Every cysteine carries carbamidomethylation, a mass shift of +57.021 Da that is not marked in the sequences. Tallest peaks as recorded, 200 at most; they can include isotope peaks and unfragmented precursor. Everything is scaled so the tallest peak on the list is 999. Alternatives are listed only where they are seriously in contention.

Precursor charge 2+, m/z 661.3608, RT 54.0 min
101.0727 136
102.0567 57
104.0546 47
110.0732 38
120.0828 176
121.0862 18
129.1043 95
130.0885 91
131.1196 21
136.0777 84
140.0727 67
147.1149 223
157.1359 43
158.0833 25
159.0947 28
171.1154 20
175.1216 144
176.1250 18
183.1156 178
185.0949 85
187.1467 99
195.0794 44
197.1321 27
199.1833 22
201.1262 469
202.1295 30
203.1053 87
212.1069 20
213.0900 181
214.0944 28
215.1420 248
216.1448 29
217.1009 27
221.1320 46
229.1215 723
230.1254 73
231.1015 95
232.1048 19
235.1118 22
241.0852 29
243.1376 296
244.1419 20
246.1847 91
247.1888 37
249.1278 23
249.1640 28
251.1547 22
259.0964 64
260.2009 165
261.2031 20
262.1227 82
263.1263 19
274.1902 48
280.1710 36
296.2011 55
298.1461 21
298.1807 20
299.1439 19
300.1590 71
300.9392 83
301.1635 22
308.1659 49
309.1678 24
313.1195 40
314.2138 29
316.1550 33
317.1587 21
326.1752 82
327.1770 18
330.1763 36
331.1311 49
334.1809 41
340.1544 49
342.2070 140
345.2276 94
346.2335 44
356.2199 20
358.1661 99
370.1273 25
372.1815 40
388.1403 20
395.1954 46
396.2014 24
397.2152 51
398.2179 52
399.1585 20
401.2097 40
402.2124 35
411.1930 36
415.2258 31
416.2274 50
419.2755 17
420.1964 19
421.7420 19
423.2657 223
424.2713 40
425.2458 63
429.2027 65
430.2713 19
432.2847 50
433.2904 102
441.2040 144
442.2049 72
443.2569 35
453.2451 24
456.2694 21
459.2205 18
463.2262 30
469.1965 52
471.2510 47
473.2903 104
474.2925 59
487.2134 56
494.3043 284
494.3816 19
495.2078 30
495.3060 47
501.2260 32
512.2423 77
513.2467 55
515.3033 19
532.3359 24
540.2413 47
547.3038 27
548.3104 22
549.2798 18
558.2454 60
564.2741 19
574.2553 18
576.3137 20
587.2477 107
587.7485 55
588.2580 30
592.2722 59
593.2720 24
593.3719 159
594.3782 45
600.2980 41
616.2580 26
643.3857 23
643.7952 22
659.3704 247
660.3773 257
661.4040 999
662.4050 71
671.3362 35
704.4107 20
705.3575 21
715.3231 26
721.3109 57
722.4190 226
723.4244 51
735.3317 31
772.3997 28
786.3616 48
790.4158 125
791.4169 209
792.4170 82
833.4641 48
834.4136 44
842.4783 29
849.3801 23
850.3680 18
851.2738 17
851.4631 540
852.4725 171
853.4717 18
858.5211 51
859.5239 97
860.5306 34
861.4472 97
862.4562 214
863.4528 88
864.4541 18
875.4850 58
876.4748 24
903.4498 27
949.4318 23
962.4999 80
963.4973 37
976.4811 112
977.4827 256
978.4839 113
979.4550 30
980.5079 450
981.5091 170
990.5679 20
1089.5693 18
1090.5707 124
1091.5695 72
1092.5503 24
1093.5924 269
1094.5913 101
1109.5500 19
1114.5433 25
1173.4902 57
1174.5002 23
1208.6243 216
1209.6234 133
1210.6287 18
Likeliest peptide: LDLEEEVAYIK
Estimated confidence: firm, 99%
Modifications: none
Elemental formula: C60H96N12O21
Calculated mass: 1320.6813 Da
Explained intensity: 44%
Cleavages seen: 10 of 10
Order taken from the database: none
Identified fragments: y1 at 147.1149, y2 at 260.2009, y3 at 423.2657, y4 at 494.3043, y5 at 593.3719, y6 at 722.4190, y7 at 851.4631, y8 at 980.5079, y9 at 1093.5924, y9^2 at 547.3038, y10 at 1208.6243, b2 at 229.1215, b3 at 342.2070, b4 at 471.2510, b5 at 600.2980, y1-H2O at 129.1043, y1-NH3 at 130.0885, y6-H2O at 704.4107, y8-H2O at 962.4999, b4-H2O at 453.2451, a2 at 201.1262, a3 at 314.2138, a4 at 443.2569, internal VA at 171.1154, internal LE-CO at 215.1420, internal AY at 235.1118, internal EE-H2O at 241.0852, internal LE at 243.1376, internal EE at 259.0964, internal EVA at 300.1590, internal VAY at 334.1809, internal DLE-H2O at 340.1544, internal DLE at 358.1661, internal EEE-H2O at 370.1273, internal LEE at 372.1815, internal EEE at 388.1403, internal EEVA at 429.2027, internal EVAY at 463.2262, internal DLEE at 487.2134, internal LEEE at 501.2260, imm E at 102.0567, imm Y at 136.0777, a2 isotope at 202.1295, internal LE-CO isotope at 216.1448, b2 isotope at 230.1254, internal LE isotope at 244.1419, y2 isotope at 261.2031, internal EVA isotope at 301.1635, y3 isotope at 424.2713, y4 isotope at 495.3060, y5 isotope at 594.3782, y6 isotope at 723.4244, y7 isotope at 852.4725, y7 2nd isotope at 853.4717, y8-H2O isotope at 963.4973, y8 isotope at 981.5091, y9 isotope at 1094.5913, y10 isotope at 1209.6234, y10 2nd isotope at 1210.6287
Another precursor seems to contribute: ETLDAMWQAVR/2 at m/z 660.34, with y1 at 175.1216, b2 at 231.1015, y2 at 274.1902, y3 at 345.2276, y4 at 473.2903, y5 at 659.3704, y6 at 790.4158, y7 at 861.4472, y8 at 976.4811, y9 at 1089.5693

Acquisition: The sample: material: bacterial cells; medium: meat simulation medium; time: exponential growth phase. Cleavage enzyme: trypsin. The fragmentation method was HCD, and the measurements were made on Q Exactive HF-X.